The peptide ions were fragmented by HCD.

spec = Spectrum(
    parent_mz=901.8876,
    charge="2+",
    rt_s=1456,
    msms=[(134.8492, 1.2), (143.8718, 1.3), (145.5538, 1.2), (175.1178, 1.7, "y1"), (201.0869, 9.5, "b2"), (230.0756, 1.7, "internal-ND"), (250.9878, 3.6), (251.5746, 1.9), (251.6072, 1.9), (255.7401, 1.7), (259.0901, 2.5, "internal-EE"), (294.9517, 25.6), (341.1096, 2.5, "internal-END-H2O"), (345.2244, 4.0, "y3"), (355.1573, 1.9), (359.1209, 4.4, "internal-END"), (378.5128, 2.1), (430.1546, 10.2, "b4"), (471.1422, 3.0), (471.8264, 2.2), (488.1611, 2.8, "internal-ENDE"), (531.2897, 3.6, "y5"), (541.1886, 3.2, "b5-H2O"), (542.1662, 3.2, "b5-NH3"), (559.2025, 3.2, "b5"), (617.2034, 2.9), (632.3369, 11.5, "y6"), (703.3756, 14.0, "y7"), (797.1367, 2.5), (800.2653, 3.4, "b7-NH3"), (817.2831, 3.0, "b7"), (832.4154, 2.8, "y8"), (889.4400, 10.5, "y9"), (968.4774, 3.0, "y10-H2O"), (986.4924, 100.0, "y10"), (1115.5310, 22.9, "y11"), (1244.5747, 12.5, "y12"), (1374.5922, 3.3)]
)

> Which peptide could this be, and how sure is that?
AENDEEEPGEATGEAVR, secure, 99%

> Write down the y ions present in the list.
y1, y3, y5, y6, y7, y8, y9, y10, y11 and y12.

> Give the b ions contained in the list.
b2, b4, b5 and b7.